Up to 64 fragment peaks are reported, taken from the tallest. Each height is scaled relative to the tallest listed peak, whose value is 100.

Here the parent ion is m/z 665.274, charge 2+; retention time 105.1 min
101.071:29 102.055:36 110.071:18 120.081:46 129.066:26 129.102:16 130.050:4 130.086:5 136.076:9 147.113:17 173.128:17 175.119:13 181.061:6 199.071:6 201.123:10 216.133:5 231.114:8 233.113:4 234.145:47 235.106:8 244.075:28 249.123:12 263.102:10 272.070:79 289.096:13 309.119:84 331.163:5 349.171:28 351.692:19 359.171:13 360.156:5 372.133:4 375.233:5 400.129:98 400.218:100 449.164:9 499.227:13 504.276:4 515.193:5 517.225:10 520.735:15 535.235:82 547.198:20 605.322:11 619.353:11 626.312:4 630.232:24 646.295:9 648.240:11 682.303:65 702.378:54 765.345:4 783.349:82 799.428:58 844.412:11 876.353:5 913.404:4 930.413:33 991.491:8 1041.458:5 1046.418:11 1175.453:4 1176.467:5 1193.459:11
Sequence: [Gln->pyro-Glu]-QC[Carbamidomethyl]QFTFGEDSK (confidence 0.99)
Formula: C57H80N14O21S
Calculated mass: 1328.5343 Da
Intensity explained: 59%
Source protein: A disintegrin and metalloproteinase with thrombospondin motifs 1 (ADAMTS1, Q9UHI8)
Residues: 487-497
Protein's organism: Homo sapiens
Measured neutral mass: 1328.533 Da
What each peak is:
| m/z | ion |
|---|---|
| 147.113 | y1 |
| 234.145 | y2 |
| 349.171 | y3 |
| 535.235 | y5 |
| 682.303 | y6 |
| 783.349 | y7 |
| 930.413 | y8 |
| 272.070 | b2 |
| 400.129 | b3 |
| 547.198 | b4 |
| 648.240 | b5 |
| 129.102 | y1-H2O |
| 130.086 | y1-NH3 |
| 216.133 | y2-H2O |
| 331.163 | y3-H2O |
| 517.225 | y5-H2O |
| 765.345 | y7-H2O |
| 1041.458 | y9-NH3 |
| 520.735 | y9-H2O²⁺ |
| 630.232 | b5-H2O |
| 244.075 | a2 |
| 372.133 | a3 |
| 231.114 | int FT-H2O |
| 249.123 | int FT |
| 289.096 | int C[Carbamidomethyl]Q |
| 449.164 | int FGED |
| 101.071 | imm. Q |
| 102.055 | imm. E |
| 120.081 | imm. F |

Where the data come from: The analysed material came from Homo sapiens. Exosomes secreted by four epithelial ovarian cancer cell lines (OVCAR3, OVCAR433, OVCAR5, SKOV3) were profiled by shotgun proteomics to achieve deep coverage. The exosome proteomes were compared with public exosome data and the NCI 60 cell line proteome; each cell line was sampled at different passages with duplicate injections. Recorded for this sample: strain: OVCAR433; material: exosomes from cell culture; health: epithelial ovarian cancer; method: Q Exactive LC-MS/MS. Protease: trypsin. Fragmentation = HCD.